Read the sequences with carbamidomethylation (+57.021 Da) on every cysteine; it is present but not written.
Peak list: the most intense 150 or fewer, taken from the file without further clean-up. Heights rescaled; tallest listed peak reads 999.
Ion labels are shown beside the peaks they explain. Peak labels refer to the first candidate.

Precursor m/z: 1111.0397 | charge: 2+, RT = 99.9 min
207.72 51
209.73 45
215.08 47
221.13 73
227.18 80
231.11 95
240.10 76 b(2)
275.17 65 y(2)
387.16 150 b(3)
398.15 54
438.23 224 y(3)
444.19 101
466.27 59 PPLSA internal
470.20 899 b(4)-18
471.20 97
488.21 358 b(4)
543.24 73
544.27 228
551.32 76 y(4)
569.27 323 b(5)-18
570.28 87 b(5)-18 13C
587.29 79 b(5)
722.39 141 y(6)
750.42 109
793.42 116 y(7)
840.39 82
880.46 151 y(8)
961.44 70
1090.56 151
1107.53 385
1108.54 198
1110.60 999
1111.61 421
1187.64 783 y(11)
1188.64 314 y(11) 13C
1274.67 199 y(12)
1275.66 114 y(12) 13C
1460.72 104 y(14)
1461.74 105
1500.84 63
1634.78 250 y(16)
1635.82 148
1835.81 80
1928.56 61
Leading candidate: (-17.03)-QQFTVSSGESPPLSAGNIYQK (confident, 99%)
Formula: C98H149N25O34 | Explained intensity: 54% | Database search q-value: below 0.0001

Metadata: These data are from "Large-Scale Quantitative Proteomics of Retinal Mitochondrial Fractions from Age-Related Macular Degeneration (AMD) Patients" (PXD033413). Sample organism: Homo sapiens. Experimental condition: material: retinal pigment epithelium, organelle-enriched fraction; clinical group: early AMD (Minnesota Grading System stage 2). Protease for the digest: trypsin. Spectra were acquired on Orbitrap Fusion Lumos.